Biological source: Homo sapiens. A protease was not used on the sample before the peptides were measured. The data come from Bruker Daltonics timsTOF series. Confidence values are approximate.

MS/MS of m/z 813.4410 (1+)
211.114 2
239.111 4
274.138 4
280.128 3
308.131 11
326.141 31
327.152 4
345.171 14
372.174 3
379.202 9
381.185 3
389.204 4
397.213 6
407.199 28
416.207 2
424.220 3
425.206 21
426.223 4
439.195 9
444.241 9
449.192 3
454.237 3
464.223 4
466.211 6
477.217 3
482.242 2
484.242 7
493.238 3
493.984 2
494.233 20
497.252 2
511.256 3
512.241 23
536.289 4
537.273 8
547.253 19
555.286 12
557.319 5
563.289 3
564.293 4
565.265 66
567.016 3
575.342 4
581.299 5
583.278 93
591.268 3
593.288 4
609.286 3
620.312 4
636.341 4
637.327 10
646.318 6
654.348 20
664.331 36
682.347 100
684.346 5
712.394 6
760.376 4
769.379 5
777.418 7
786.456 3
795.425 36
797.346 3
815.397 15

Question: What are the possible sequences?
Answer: THSVSAVL - 99%

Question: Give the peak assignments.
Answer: 211.114 a2; 239.111 b2; 274.138 int SVS; 326.141 b3; 345.171 int SVSA; 397.213 a4; 407.199 b4-H2O; 425.206 b4; 484.242 a5; 494.233 b5-H2O; 512.241 b5; 555.286 a6; 557.319 y6-H2O; 565.265 b6-H2O; 575.342 y6; 583.278 b6; 654.348 a7; 664.331 b7-H2O; 682.347 b7; 712.394 y7; 795.425 parent-H2O